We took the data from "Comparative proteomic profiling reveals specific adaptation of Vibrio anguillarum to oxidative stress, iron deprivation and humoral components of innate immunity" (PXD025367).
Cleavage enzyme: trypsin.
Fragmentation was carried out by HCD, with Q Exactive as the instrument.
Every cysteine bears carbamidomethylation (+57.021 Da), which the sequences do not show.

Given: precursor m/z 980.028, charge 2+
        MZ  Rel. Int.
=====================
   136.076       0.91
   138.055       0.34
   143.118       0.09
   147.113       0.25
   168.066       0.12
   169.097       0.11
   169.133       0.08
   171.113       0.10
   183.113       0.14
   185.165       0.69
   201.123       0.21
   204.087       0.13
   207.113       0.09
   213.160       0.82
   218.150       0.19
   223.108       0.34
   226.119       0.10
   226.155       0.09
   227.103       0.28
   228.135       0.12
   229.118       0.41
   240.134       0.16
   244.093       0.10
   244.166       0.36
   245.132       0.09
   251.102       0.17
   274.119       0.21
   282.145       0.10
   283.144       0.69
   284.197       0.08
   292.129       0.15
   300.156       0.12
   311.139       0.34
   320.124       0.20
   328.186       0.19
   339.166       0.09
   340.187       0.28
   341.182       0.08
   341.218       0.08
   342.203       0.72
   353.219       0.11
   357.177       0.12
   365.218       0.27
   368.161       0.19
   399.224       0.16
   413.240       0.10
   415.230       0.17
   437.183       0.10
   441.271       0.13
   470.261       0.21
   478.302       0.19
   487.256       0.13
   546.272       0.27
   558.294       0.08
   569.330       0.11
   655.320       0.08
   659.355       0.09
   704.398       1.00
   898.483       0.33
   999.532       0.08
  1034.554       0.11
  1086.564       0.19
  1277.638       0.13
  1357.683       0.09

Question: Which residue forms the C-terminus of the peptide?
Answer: Lysine [K].

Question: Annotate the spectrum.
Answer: 147.11 (y1); 185.17 (a2); 201.12 (y2-NH3); 213.16 (b2); 218.15 (y2); 228.14 (internal-VAG); 282.15 (internal-EVA-H2O); 300.16 (internal-EVA); 328.19 (internal-VEV); 339.17 (internal-INE-H2O); 340.19 (internal-PEL); 341.18 (internal-GSVP); 341.22 (internal-VAGI); 342.20 (b3); 357.18 (internal-INE); 365.22 (y3); 399.22 (internal-VEVA); 441.27 (b4); 478.30 (y4); 487.26 (internal-PELF); 558.29 (internal-PELFA); 569.33 (b6); 704.40 (y6); 1034.55 (y10); 1277.64 (y12)

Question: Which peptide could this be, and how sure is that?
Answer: IVEVAGINESGSVPELFAK, very high, 99%
Looks chimeric with: YFGSFGDVSTPAAIMGNPK (2+), giving 244.17 (y2); 311.14 (b2); 368.16 (b3); 415.23 (y4); 546.27 (y5); 659.36 (y6); 898.48 (y9); 999.53 (y10); 1086.56 (y11); 1357.68 (y14)